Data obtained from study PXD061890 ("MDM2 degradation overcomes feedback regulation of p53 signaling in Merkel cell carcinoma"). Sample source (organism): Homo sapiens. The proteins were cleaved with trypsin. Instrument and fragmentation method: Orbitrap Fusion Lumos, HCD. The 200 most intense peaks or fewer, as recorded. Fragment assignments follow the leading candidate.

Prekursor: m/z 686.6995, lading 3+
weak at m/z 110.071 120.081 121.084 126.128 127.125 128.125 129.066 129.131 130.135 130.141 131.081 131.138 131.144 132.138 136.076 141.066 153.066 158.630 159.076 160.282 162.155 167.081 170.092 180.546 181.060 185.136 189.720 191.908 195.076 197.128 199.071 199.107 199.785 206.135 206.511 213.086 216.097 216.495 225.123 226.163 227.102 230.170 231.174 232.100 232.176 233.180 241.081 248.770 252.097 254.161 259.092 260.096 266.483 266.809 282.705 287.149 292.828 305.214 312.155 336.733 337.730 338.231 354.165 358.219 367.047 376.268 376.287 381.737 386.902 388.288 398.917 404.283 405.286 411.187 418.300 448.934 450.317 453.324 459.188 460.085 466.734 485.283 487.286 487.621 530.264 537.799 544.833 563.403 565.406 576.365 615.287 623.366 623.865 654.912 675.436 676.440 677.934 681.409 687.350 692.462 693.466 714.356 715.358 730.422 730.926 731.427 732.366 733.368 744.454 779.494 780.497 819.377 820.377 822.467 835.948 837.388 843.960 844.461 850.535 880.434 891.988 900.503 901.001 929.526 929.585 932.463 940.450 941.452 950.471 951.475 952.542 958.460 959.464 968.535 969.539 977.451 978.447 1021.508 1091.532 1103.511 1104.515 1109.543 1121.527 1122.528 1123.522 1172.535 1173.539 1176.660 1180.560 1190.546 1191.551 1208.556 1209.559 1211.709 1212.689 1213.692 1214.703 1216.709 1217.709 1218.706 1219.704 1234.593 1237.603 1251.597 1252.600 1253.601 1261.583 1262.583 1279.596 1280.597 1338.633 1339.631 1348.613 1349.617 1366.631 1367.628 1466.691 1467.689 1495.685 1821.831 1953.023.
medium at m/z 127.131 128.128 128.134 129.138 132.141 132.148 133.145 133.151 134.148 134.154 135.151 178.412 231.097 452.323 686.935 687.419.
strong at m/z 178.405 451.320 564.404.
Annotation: 451.320 (y1), 226.163 (y1²⁺), 564.404 (y2), 282.705 (y2²⁺), 692.462 (y3), 779.494 (y4), 850.535 (y5), 843.960 (y12²⁺), 900.503 (y13²⁺), 259.092 (b2), 732.366 (b6), 958.460 (b8), 1121.527 (b9), 1208.556 (b10), 1279.596 (b11), 1366.631 (b12), 675.436 (y3-NH3), 381.737 (y4-NH3²⁺), 891.988 (y13-NH3²⁺), 241.081 (b2-H2O), 354.165 (b3-H2O), 411.187 (b4-H2O), 714.356 (b6-H2O), 940.450 (b8-H2O), 1103.511 (b9-H2O), 1190.546 (b10-H2O), 1261.583 (b11-H2O), 1348.613 (b12-H2O), 231.097 (a2), 1180.560 (a10), 1251.597 (a11), 1338.633 (a12), 131.081 (int. SA-CO), 141.066 (int. SA-H2O), 159.076 (int. SA), 199.107 (int. PE-CO), 216.097 (int. SQ), 227.102 (int. PE), 254.161 (int. RP), 120.081 (imm. F), 136.076 (imm. Y), 305.214 (tag ion), 126.128 (reporter), 127.125 (reporter), 127.131 (reporter), 128.125 (reporter), 128.128 (reporter), 128.134 (reporter), 129.131 (reporter), 129.138 (reporter), 130.135 (reporter), 130.141 (reporter), 131.138 (reporter), 131.144 (reporter), 132.138 (reporter), 132.141 (reporter), 132.148 (reporter), 133.145 (reporter), 133.151 (reporter), 134.148 (reporter), 134.154 (reporter), 135.151 (reporter), 121.084 (imm. F iso1), 232.100 (a2 iso1), 260.096 (b2 iso1), 452.323 (y1 iso1), 453.324 (y1 iso2), 565.406 (y2 iso1), 676.440 (y3-NH3 iso1), 693.466 (y3 iso1), 715.358 (b6-H2O iso1), 733.368 (b6 iso1), 780.497 (y4 iso1), 844.461 (y12²⁺ iso1), 941.452 (b8-H2O iso1), 959.464 (b8 iso1), 1104.515 (b9-H2O iso1), 1122.528 (b9 iso1), 1123.522 (b9 iso2), 1191.551 (b10-H2O iso1), 1209.559 (b10 iso1), 1252.600 (a11 iso1), 1253.601 (a11 iso2), 1262.583 (b11-H2O iso1), 1280.597 (b11 iso1), 1339.631 (a12 iso1), 1349.617 (b12-H2O iso1)
Top candidate: EELGFRPEYSASQLK(tmtpro) (secure)
PTMs: a TMTpro tag on K15 | Formula: C86[13C]7H145N21[15N]2O29 | Error: +0.6 ppm | Bond coverage: 10 of 14 | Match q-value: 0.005 | Protein: Poly [ADP-ribose] polymerase 1 (PARP1, P09874) | Position in protein: 168-182 | Measured neutral mass: 2057.077 Da | Order not fixed by the main ion series: G4-R6, P7-E8